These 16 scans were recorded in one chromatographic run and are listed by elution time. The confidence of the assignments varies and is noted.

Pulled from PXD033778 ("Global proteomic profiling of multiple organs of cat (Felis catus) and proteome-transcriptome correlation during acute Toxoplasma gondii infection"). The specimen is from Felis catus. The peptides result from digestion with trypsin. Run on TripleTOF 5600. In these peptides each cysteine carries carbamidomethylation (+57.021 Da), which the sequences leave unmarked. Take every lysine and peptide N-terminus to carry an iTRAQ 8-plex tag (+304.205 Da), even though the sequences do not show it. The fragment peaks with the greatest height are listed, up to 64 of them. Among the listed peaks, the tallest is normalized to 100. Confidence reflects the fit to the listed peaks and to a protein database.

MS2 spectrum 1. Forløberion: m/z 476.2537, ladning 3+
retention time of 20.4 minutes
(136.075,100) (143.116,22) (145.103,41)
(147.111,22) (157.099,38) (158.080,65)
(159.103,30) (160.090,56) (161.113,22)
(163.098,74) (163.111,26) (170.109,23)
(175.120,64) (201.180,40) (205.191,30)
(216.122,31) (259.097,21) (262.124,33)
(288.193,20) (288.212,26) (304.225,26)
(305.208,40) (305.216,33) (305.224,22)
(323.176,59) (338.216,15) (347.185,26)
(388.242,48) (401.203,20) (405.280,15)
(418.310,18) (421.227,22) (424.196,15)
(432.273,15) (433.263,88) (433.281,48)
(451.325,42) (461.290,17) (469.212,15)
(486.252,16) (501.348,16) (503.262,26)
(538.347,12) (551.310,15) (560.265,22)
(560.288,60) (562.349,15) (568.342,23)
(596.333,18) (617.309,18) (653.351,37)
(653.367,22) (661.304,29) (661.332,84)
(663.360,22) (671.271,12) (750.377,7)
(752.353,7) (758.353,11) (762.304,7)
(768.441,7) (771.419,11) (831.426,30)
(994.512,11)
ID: QYGITGDNVR
Est. probability: 99%
Interpreted peaks: Imm-Y (136.08); y(1) (175.12); cleaved tag (305.22); a(1) (405.28); b(1) (433.26); y(4) (503.26); y(5) (560.29); a(2) (568.34); b(2) (596.33); b(3) (653.35); y(6) (661.33); y(8) (831.43); y(9) (994.51)

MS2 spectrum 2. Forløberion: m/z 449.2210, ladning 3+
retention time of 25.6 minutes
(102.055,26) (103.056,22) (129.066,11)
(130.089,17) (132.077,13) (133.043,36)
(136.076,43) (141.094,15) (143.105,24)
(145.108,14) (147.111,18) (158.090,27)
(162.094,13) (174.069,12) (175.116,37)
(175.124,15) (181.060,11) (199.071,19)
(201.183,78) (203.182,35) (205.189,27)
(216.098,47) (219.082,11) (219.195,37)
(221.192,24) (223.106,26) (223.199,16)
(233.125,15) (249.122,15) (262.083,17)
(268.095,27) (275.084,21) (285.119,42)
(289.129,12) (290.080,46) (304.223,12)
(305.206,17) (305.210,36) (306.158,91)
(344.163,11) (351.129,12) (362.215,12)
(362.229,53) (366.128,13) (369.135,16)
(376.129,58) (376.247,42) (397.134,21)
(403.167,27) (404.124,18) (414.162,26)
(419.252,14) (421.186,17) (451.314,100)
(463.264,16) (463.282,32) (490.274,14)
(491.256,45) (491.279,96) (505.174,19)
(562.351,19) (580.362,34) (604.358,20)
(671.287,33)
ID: GELASYDMR
Est. probability: 99%
Interpreted peaks: Imm-E (102.06); Imm-Y (136.08); y(1)-NH3 (158.09); y(1) (175.12); y(2)-NH3 (289.13); cleaved tag (305.21); y(2) (306.16); b(1) (362.23); SYD internal (366.13); y(3) (421.19); a(2) (463.28); b(2) (491.28); b(3) (604.36); y(5) (671.29)

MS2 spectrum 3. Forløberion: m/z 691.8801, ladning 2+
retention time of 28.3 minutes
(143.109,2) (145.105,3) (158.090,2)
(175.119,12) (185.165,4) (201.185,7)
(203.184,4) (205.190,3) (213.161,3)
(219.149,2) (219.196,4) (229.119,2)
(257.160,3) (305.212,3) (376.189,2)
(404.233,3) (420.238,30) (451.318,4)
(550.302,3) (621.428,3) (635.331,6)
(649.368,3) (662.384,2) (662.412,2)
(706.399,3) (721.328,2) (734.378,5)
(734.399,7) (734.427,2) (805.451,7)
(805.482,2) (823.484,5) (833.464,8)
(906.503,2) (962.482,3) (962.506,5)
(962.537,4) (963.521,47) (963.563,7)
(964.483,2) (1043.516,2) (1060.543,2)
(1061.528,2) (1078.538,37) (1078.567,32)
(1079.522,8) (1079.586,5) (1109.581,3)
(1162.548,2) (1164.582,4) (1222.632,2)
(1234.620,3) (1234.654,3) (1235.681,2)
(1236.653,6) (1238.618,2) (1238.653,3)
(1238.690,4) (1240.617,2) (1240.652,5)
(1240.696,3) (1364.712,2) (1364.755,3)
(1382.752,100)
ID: DGTGVVEFVR
Est. probability: 99%
Interpreted peaks: y(1)-NH3 (158.09); y(1) (175.12); y(2)-NH3 (257.16); cleaved tag (305.21); VEF internal (376.19); y(3)-NH3 (404.23); b(1) (420.24); y(4) (550.30); b(4) (635.33); y(5) (649.37); a(5) (706.40); b(5) (734.40); y(7) (805.45); b(6) (833.46); y(8) (906.50); b(7) (962.51); y(9) (963.52); b(8) (1109.58); precursor (1382.75)

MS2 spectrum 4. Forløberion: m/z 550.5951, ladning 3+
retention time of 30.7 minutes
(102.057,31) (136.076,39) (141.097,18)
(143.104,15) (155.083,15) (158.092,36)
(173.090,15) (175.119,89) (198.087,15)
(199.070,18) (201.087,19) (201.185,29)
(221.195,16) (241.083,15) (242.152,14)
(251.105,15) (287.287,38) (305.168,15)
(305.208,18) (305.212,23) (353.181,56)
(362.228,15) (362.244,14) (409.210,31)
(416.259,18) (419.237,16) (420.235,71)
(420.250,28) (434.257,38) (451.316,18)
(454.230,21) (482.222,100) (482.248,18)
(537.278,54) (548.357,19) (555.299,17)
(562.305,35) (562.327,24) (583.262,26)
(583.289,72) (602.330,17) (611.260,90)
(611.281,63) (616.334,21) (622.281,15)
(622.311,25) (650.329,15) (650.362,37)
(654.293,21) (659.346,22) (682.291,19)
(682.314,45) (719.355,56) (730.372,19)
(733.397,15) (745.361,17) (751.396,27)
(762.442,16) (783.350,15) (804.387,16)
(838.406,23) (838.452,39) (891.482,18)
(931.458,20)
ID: DYFSNPGNFER
Est. probability: 90%
Interpreted peaks: Imm-E (102.06); Imm-Y (136.08); y(1)-NH3 (158.09); y(1) (175.12); cleaved tag (305.21); b(1) (420.24); a(2) (555.30); y(6) (719.36); b(3) (730.37); b(5) (931.46)

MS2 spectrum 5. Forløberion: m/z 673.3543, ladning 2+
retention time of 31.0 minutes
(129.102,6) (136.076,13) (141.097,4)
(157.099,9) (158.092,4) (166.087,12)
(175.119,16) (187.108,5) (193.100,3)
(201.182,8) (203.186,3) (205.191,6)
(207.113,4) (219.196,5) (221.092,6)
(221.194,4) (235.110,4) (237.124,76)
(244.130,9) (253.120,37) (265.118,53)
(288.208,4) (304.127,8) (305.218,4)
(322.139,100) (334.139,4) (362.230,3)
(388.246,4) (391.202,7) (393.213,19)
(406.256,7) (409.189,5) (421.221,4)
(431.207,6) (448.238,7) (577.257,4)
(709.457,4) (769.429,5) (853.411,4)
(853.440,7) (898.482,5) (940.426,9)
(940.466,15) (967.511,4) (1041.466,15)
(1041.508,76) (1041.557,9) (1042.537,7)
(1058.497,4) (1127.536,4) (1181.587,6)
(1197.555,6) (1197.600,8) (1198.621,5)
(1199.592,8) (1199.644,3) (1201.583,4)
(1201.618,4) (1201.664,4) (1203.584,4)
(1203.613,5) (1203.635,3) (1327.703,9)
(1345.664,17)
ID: TSYLECIR
Est. probability: 90%
Interpreted peaks: Imm-Y (136.08); y(1)-NH3 (158.09); y(1) (175.12); y(2) (288.21); b(1) (406.26); y(3)-NH3 (431.21); y(3) (448.24); b(4) (769.43); y(6) (853.41); b(5) (898.48); y(7) (940.47); b(6) (1058.50)

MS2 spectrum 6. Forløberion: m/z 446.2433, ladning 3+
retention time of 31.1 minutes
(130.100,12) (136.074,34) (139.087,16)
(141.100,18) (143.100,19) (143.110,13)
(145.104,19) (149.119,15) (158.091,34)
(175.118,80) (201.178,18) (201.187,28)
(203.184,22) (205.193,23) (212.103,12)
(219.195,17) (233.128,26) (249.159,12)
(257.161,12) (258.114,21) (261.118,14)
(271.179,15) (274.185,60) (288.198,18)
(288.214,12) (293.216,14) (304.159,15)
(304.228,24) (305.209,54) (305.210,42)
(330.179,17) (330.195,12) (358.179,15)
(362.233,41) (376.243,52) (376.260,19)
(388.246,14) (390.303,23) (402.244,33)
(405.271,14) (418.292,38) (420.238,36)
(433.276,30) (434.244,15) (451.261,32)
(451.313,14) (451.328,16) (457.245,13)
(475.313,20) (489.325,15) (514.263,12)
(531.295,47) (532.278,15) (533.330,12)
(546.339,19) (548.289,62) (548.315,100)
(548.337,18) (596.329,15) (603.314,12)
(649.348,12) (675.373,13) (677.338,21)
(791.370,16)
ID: LQEMEGAVR
Est. probability: 99%
Interpreted peaks: y(1)-NH3 (158.09); y(1) (175.12); y(2)-NH3 (257.16); y(2) (274.19); cleaved tag (305.21); a(1) (390.30); y(4) (402.24); b(1) (418.29); y(5)-NH3 (514.26); y(5) (531.30); y(7) (791.37)

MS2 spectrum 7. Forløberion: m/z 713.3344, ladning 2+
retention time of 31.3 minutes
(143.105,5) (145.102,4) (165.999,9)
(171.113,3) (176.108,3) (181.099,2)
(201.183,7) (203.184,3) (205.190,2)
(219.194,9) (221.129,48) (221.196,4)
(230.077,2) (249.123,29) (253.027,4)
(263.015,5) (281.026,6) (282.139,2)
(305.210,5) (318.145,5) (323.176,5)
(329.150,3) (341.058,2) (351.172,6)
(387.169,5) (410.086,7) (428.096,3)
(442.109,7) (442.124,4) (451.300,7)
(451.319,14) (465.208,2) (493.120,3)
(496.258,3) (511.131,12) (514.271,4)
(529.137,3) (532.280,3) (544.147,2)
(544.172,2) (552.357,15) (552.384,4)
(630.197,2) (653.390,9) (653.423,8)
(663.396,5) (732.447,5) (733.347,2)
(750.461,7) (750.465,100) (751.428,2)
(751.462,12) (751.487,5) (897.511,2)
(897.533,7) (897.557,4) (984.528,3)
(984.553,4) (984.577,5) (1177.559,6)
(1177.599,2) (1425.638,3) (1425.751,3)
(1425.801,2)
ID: ASDDWWEGR
Est. probability: 60%
Interpreted peaks: cleaved tag (305.21); y(5) (733.35)

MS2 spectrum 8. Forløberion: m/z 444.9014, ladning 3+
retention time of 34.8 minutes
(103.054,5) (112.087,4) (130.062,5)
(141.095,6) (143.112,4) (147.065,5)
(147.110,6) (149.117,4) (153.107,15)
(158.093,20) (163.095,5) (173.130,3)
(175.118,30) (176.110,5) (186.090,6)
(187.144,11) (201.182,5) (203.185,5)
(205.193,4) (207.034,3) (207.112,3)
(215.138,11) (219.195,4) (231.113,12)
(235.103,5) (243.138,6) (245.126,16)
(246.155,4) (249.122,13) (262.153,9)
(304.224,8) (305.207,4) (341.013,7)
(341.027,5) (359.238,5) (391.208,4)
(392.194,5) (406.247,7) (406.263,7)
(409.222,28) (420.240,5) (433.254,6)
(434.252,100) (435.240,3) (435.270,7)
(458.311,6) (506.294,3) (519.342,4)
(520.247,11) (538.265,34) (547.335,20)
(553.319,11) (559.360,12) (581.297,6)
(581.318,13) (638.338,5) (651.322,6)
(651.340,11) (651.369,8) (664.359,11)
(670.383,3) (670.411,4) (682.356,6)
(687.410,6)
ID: EFTLEFSR
Est. probability: 99%
Interpreted peaks: Imm-R-NH3 (112.09); y(1)-NH3 (158.09); y(1) (175.12); TL-CO internal (187.14); TL internal (215.14); FT-H2O internal (231.11); y(2)-NH3 (245.13); FT internal (249.12); y(2) (262.15); y(3)-H2O (391.21); y(3)-NH3 (392.19); a(1) (406.26); y(3) (409.22); b(1) (434.25); y(4)-H2O (520.25); y(4) (538.27); a(2) (553.32); b(2) (581.32); y(5) (651.34); b(3)-H2O (664.36); b(3) (682.36)

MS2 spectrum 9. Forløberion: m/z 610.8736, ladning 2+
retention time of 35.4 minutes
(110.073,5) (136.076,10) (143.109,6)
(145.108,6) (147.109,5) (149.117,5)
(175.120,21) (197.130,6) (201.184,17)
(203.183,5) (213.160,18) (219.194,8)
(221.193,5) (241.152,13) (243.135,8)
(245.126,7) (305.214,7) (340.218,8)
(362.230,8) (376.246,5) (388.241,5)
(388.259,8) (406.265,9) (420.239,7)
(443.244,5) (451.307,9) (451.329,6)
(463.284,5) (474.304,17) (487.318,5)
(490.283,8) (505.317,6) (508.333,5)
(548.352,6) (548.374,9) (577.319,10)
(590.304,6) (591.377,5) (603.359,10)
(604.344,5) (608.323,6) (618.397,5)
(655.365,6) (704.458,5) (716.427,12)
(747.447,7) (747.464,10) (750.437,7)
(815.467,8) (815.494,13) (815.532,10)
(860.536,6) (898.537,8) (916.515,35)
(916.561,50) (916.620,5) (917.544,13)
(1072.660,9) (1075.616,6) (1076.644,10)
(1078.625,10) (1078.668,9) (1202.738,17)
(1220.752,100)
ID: TVLELVSR
Est. probability: 90%
Interpreted peaks: y(1) (175.12); y(2)-NH3 (245.13); cleaved tag (305.21); b(1) (406.27); y(4) (474.30); b(2)-H2O (487.32); y(6) (716.43); b(4) (747.45); y(7) (815.49); b(5) (860.54); precursor (1220.75)

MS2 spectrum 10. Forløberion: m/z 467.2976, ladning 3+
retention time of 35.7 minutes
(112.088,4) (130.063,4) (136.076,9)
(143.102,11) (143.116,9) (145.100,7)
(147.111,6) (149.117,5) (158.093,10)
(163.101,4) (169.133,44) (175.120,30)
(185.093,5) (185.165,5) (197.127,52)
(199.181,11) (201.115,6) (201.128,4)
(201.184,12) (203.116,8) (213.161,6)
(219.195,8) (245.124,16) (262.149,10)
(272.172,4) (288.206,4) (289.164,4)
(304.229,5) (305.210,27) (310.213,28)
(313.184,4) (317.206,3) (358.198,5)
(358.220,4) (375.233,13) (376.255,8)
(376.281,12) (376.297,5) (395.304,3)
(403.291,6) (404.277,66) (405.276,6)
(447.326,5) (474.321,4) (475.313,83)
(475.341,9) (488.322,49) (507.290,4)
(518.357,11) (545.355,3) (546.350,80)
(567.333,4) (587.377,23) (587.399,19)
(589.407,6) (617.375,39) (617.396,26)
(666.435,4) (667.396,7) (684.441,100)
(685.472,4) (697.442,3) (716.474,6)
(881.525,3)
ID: VAAAVPVIISR
Est. probability: 99%
Interpreted peaks: y(1)-NH3 (158.09); VP-CO internal (169.13); y(1) (175.12); VP internal (197.13); y(2)-NH3 (245.12); y(2) (262.15); cleaved tag (305.21); PVI internal (310.21); AAAV internal (313.18); y(3) (375.23); a(1) (376.28); b(1) (404.28); a(2) (447.33); b(2) (475.31); y(4) (488.32); a(3) (518.36); b(3) (546.35); y(5) (587.38); b(4) (617.40); y(6)-H2O (666.44); y(6)-NH3 (667.40); y(6) (684.44); b(5) (716.47)

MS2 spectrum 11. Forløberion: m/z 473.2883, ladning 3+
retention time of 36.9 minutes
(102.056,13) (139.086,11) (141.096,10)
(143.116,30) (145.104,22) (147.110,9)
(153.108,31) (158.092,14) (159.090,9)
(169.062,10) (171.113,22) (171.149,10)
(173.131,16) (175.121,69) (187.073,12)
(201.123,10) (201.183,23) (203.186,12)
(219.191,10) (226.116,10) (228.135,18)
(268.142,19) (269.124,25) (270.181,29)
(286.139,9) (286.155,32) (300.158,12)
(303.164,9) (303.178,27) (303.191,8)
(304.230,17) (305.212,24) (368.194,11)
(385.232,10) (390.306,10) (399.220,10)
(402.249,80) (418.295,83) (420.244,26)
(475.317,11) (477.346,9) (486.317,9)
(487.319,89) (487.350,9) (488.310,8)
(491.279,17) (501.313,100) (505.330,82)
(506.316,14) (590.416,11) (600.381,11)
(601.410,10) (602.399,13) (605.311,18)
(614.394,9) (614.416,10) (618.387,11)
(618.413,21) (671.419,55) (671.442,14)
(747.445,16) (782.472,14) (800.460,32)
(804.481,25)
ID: LSLEGIVVQR
Est. probability: 99%
Interpreted peaks: Imm-E (102.06); y(1)-NH3 (158.09); EG-H2O internal (169.06); GI internal (171.11); y(1) (175.12); EG internal (187.07); SL internal (201.12); VQ internal (228.14); GIV internal (270.18); y(2)-NH3 (286.16); LEG internal (300.16); y(2) (303.18); cleaved tag (305.21); a(1) (390.31); EGIV internal (399.22); y(3) (402.25); b(1) (418.30); b(2)-H2O (487.32); y(4) (501.31); b(2) (505.33); a(3) (590.42); y(5) (614.39); b(3) (618.41); y(6) (671.42); b(4) (747.45); y(7) (800.46); b(5) (804.48)

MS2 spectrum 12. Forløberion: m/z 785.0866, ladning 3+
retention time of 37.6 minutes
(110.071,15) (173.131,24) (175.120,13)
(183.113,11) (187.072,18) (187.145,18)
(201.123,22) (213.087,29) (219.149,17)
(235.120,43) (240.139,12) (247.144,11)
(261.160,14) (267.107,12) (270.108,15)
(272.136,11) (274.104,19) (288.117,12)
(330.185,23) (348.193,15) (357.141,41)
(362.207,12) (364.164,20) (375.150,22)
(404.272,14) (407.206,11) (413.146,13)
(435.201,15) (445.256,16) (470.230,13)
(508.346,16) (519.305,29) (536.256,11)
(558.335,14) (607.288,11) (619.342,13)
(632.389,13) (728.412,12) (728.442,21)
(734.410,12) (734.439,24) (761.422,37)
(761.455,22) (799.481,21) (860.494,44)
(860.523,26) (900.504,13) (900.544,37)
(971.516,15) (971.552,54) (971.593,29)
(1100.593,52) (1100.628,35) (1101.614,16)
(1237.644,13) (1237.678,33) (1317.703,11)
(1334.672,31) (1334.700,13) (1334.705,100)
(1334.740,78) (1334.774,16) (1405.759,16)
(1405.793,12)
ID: VDIEVPDMSIESPEGK
Est. probability: 90%
Interpreted peaks: y(2) (508.35); b(2) (519.31); b(3) (632.39); y(4) (734.44); b(4) (761.42); b(5) (860.49)

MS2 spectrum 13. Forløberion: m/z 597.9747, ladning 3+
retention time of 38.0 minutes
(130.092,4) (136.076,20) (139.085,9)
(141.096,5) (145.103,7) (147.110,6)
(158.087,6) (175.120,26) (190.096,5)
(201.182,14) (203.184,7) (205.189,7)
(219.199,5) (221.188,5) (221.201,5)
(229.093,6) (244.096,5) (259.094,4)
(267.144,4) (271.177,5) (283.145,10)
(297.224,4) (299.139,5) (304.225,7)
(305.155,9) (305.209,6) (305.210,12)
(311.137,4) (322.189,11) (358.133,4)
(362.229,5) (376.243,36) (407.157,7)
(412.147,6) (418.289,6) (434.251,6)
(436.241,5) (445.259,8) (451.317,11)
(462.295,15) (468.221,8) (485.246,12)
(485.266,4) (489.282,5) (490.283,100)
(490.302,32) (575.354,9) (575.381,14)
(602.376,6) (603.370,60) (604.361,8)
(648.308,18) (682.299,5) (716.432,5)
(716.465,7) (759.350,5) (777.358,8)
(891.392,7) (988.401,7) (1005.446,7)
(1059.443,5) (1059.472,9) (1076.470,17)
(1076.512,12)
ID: ANLLANNEYYFR
Est. probability: 99%
Interpreted peaks: Imm-Y (136.08); y(1) (175.12); NN internal (229.09); YF-CO internal (283.15); y(2)-NH3 (305.16); cleaved tag (305.21); YF internal (311.14); y(2) (322.19); NNE internal (358.13); b(1) (376.24); NEY internal (407.16); a(2) (462.30); y(3)-NH3 (468.22); y(3) (485.25); b(2) (490.30); a(3) (575.38); b(3) (603.37); y(4) (648.31); b(4) (716.47); y(5)-H2O (759.35); y(5) (777.36); y(6) (891.39); y(7)-NH3 (988.40); y(7) (1005.45); y(8)-NH3 (1059.44); y(8) (1076.47)

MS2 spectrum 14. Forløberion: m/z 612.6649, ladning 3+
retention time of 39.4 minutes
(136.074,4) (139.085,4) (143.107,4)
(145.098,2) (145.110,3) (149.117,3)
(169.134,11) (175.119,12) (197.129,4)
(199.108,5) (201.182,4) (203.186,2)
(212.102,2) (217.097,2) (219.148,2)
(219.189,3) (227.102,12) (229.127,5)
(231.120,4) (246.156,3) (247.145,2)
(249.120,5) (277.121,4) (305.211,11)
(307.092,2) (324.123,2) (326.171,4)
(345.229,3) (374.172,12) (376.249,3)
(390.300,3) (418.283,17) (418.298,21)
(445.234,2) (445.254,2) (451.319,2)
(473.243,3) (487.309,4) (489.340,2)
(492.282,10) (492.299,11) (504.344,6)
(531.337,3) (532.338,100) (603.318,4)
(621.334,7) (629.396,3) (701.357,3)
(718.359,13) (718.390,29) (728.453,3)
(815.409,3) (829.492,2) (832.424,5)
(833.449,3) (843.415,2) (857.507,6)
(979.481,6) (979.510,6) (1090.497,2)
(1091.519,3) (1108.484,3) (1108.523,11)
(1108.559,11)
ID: INPVEFNPEFVAR
Est. probability: 99%
Interpreted peaks: PV-CO internal (169.13); y(1) (175.12); PV internal (197.13); PE-CO internal (199.11); NP internal (212.10); FV-CO internal (219.15); PE internal (227.10); y(2)-NH3 (229.13); y(2) (246.16); FV internal (247.15); EF internal (277.12); PVE internal (326.17); y(3) (345.23); PEF internal (374.17); a(1) (390.30); b(1) (418.30); PVEF internal (473.24); y(4) (492.30); a(2) (504.34); b(2) (532.34); y(5)-H2O (603.32); y(5) (621.33); b(3) (629.40); y(6)-NH3 (701.36); y(6) (718.39); b(4) (728.45); y(7)-NH3 (815.41); y(7) (832.42); b(5) (857.51); y(8) (979.51); y(9)-NH3 (1091.52); y(9) (1108.56)

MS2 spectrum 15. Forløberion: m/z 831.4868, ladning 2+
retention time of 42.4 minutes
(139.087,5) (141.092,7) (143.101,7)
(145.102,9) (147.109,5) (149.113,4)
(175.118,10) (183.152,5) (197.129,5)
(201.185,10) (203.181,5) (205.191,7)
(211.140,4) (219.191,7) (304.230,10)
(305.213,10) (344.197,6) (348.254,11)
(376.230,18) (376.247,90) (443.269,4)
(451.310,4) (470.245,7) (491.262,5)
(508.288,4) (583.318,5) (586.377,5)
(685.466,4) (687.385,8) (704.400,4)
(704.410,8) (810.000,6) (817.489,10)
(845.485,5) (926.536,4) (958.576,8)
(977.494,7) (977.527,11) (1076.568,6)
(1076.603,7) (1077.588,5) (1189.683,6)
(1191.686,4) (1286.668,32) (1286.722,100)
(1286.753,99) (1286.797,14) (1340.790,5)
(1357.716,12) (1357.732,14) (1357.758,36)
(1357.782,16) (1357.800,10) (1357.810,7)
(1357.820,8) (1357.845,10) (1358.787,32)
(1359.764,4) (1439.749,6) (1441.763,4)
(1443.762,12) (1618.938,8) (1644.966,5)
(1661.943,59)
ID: APLVCLPVFVSR
Est. probability: 99%
Interpreted peaks: y(1) (175.12); cleaved tag (305.21); y(3)-NH3 (344.20); a(1) (348.25); b(1) (376.25); PLVC internal (470.25); y(4)-NH3 (491.26); y(4) (508.29); b(3) (586.38); b(4) (685.47); y(6)-NH3 (687.39); y(6) (704.41); y(7) (817.49); b(5) (845.49); b(6) (958.58); y(8) (977.53); y(9) (1076.60); y(10) (1189.68); y(11) (1286.72)

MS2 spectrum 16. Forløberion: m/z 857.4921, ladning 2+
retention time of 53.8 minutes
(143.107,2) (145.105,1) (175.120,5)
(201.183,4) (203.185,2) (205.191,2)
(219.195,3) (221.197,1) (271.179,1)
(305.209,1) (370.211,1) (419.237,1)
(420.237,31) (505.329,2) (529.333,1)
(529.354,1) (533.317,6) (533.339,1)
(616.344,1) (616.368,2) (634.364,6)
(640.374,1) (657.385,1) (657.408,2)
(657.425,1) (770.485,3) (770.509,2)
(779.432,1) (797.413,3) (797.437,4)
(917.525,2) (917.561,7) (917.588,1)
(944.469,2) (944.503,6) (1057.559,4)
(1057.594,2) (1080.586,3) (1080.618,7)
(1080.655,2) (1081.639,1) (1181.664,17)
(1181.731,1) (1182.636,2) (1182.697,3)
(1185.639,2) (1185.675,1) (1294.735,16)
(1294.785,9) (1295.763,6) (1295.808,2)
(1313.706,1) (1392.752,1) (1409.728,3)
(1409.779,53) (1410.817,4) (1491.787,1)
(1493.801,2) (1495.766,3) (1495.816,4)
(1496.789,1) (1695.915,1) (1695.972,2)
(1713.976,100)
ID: DITYFIQQLLR
Est. probability: 99%
Interpreted peaks: y(1) (175.12); y(2)-NH3 (271.18); IQQ internal (370.21); b(1) (420.24); a(2) (505.33); y(4) (529.35); b(2) (533.32); b(3)-H2O (616.37); b(3) (634.36); y(5)-NH3 (640.37); y(5) (657.41); y(6) (770.49); b(4)-H2O (779.43); b(4) (797.44); y(7) (917.56); b(5) (944.50); b(6) (1057.59); y(8) (1080.62); y(9) (1181.66); b(7) (1185.64); y(10) (1294.74); b(8) (1313.71); b(9)-NH3 (1409.78); precursor (1713.98)